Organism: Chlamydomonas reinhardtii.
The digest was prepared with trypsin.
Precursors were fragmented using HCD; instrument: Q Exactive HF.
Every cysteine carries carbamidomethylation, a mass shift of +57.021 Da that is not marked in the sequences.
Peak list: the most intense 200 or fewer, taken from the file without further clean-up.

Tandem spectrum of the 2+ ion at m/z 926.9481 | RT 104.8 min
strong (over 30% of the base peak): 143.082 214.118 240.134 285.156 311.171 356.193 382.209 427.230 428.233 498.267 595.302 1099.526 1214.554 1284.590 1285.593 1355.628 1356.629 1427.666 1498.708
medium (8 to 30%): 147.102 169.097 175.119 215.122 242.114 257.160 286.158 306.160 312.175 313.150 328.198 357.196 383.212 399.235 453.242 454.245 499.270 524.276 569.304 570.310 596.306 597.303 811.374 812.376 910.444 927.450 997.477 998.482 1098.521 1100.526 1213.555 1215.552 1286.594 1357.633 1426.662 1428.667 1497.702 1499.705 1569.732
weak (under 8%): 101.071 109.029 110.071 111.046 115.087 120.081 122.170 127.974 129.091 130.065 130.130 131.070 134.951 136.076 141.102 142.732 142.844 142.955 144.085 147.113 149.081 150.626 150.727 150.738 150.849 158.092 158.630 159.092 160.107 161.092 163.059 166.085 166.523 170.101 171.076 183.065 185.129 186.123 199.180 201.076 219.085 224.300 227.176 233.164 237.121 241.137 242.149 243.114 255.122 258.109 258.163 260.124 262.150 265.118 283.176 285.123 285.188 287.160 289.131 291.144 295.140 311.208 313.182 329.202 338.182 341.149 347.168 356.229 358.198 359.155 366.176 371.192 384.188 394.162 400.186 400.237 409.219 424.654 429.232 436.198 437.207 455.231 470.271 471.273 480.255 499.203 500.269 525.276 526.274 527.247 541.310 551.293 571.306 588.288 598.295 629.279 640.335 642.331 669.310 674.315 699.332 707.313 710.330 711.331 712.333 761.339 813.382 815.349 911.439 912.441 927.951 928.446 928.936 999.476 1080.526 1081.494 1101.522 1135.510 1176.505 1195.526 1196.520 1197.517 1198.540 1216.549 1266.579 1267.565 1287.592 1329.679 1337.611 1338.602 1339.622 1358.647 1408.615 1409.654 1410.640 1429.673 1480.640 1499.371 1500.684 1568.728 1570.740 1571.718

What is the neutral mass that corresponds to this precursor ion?
The expression (m/z − 1.00728) × 2 evaluates to 1851.882 Da.

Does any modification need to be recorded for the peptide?
No modifications to list.

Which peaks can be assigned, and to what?
a2 (115.087); imm F (120.081); b2 (143.082); b2 13C (144.085); y1-NH3 (158.092); y1 (175.119); a3 (186.123); b3 (214.118); b3 13C (215.122); a4 (257.160); internal-AAD (258.109); a4 13C (258.163); b4 (285.156); b4 13C (286.158); b4 13C2 (287.160); y2-NH3 (289.131); y2 (306.160); a5 (328.198); a5 13C (329.202); b5-H2O (338.182); b5 (356.193); b5 13C (357.196); b5 13C2 (358.198); internal-AADT (359.155); a6 (399.235); a6 13C (400.237); b6-H2O (409.219); b6 (427.230); b6 13C (428.233); b6 13C2 (429.232); y3-NH3 (436.198); a7 (470.271); a7 13C (471.273); b7-H2O (480.255); b7 (498.267); b7 13C (499.270); b7 13C2 (500.269); a8 (541.310); b8-H2O (551.293); b8 (569.304); b8 13C (570.310); y5 (595.302); y5 13C (596.306); y5 13C2 (597.303); b9 (640.335); y13-H2O++ (669.310); y6 (710.330); y6 13C (711.331); y6 13C2 (712.333); y7 (811.374); y7 13C (812.376); y7 13C2 (813.382); y8 (910.444); y8 13C (911.439); y8 13C2 (912.441); y9 (997.477); y9 13C (998.482); y10-NH3 (1081.494); y10 (1098.521); y11-NH3 (1196.520); y11-NH3 13C (1197.517); y11 (1213.555); y12-H2O (1266.579); y12-NH3 (1267.565); y12 (1284.590); y13-H2O (1337.611); y13-NH3 (1338.602); y13 (1355.628); y14 (1426.662); y15 (1497.702); y16 (1568.728)

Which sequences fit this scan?
* AAAAAAAAADTSVTDAAFMR | 0.99

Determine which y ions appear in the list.
y1, y2, y5, y6, y7, y8, y9, y10, y11, y12, y13, y14, y15 and y16.